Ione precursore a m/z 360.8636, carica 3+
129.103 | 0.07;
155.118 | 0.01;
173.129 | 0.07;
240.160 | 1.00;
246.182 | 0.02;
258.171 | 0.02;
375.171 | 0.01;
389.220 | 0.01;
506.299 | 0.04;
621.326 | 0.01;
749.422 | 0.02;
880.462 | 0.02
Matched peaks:
- 246.182: y(2) +KV
- 506.299: y(4) +PY
- 621.326: y(5) +D
- 749.422: y(6) +K
- 880.462: y(7) +M
- 173.129: a(2)
Assignment: TVMKDPYKV (0.90)
Modified residues: none; Formula: C49H81N11O14S; Bond coverage: 5 of 8; From protein: Nucleolar GTP-binding protein 2 (GNL2, Q13823); Residues the ladder does not order: T1-V2, P6-Y7, K8-V9

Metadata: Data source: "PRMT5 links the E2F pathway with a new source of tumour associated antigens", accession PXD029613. The sample was obtained from Homo sapiens. The sample: strain: HCT116; material: colon cancer cells. The workflow contained no protease digestion step. Acquisition instrument: Orbitrap Fusion Lumos.